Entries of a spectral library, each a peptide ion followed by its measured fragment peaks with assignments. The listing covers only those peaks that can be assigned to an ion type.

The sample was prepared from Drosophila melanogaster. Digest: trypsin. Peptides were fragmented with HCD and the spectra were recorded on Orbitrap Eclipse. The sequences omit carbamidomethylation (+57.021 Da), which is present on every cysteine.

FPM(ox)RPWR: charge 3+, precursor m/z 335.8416
(120.081 100) (F immonium)
(397.725 56) (y6-CH4SO++)
(175.119 26) (y1+)
(349.198 22) (y5-CH4SO++)
(458.251 15) (y3+)
(307.680 5) (y4++)
(158.092 5) (y1-NH3+)
(112.087 4) (R-NH3 immonium)
(429.724 4) (y6++)
(597.326 3) (y4-NH3+)
(381.197 3) (y5++)
(441.224 3) (y3-NH3+)
(361.199 2) (y2+)
(159.092 2) (W immonium)
(344.171 2) (y2-NH3+)
(286.819 2) (y6+++)
(229.629 1) (y3++)
(157.108 1) (y1-H2O+)
(217.134 1) (a2+)
(440.240 1) (y3-H2O+)
Confidence: 99%

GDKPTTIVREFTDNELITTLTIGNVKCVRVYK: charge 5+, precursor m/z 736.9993
(852.414 100) (b15++)
(876.493 92) (y15++)
(908.955 56) (b16++)
(718.905 44) (y12++)
(933.035 36) (y16++)
(825.969 34) (y14++)
(775.447 30) (y13++)
(787.893 29) (b14++)
(730.872 19) (b13++)
(1222.669 16) (y10+)
(611.840 15) (y10++)
(668.381 12) (y11++)
(965.497 11) (b17++)
(952.536 10) (y7+)
(824.443 10) (y6+)
(187.144 9) (TI-CO internal)
(900.448 9) (b16-NH3++)
(867.987 9) (y15-NH3++)
(843.906 9) (b15-NH3++)
(568.612 8) (b15+++)
(215.139 8) (TI internal)
(843.408 7) (b15-H2O++)
(924.529 7) (y16-NH3++)
(283.141 7) (b3-H2O+)
(812.446 6) (b8+)
(622.834 6) (b11++)
(867.486 6) (y15-H2O++)
(989.577 5) (y17++)
(1436.802 5) (y12+)
(673.357 5) (b12++)
(1335.751 4) (y11+)
(779.385 4) (b14-NH3++)
(817.462 4) (y14-NH3++)
(1051.604 4) (y8+)
(899.951 4) (b16-H2O++)
(1165.648 4) (y9+)
(1007.515 4) (b18-NH3++)
(185.092 4) (TT-H2O internal)
(677.682 4) (b18+++)
(417.235 3) (TTLT internal)
(924.029 3) (y16-H2O++)
(244.093 3) (NE internal)
(600.299 3) (b6+)
(664.354 3) (b12-H2O++)
(512.308 3) (PTTIV internal)
(203.103 3) (TT internal)
(710.396 3) (y12-NH3++)
(1007.012 3) (b18-H2O++)
(549.299 2) (b10++)
(816.967 2) (y14-H2O++)
(197.129 2) (TI-H2O internal)
(713.384 2) (b7+)
(565.345 2) (y4+)
Confidence: 99%

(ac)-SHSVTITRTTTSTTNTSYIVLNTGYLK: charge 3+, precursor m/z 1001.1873
(907.522 100) (y8+)
(808.455 95) (y7+)
(354.141 88) (b3+)
(267.109 79) (b2+)
(435.198 79) (b4-H2O+)
(1020.606 69) (y9+)
(336.130 68) (b3-H2O+)
(695.371 61) (y6+)
(1270.701 52) (y11+)
(1183.669 51) (y10+)
(1275.174 43) (y23++)
(480.280 43) (y4+)
(453.208 42) (b4+)
(1368.724 40) (y25++ iso1)
(900.940 38) (b17-H2O++)
(581.330 36) (y5+)
(982.472 35) (b18-H2O++)
(249.098 34) (b2-H2O+)
(816.404 33) (b15++ iso1)
(857.922 30) (b16-NH3++)
(649.327 29) (b6-H2O+)
(554.256 29) (b5+)
(1371.748 27) (y12+)
(463.253 26) (y4-NH3+)
(750.380 25) (b7-H2O+)
(260.197 22) (y2+)
(699.353 22) (b13-H2O++)
(536.247 20) (b5-H2O+)
(216.098 19) (TN internal)
(1368.223 19) (y25++)
(815.902 18) (b15++)
(614.317 18) (b11++)
(1126.573 17) (b10+)
(563.794 16) (b10++)
(857.425 15) (b16-H2O++)
(749.873 14) (b14-H2O++)
(239.114 14) (a2+)
(924.489 13) (b8+)
(326.146 13) (a3+)
(605.310 13) (b11-H2O++)
(806.891 12) (b15-H2O++)
(423.259 12) (y3+)
(277.155 11) (YI internal)
(225.098 10) (HS internal)
Confidence: 99%

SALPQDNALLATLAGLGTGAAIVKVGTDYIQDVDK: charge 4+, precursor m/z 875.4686
(1061.067 100) (y21++ iso1)
(976.014 88) (y19++ iso1)
(1060.565 63) (y21++)
(1153.538 58) (y10+)
(1096.082 58) (y22++)
(975.513 57) (y19++)
(1380.700 56) (y12+)
(1252.606 49) (y11+)
(159.076 36) (b2+)
(639.310 33) (PQDNAL internal)
(272.160 32) (b3+)
(1480.763 32) (y13+ iso1)
(910.462 26) (b9+)
(1195.628 25) (b12+)
(1087.574 25) (y22-NH3++)
(1479.769 24) (y13+)
(1032.053 24) (y20++)
(1177.625 23) (b12-H2O+)
(947.000 22) (y18++)
(526.225 22) (PQDNA internal)
(880.444 19) (y7+)
(361.208 19) (y3+)
(341.146 18) (PQD internal)
(797.374 18) (b8+)
(262.141 17) (y2+)
(200.103 12) (GAA internal)
Confidence: 98%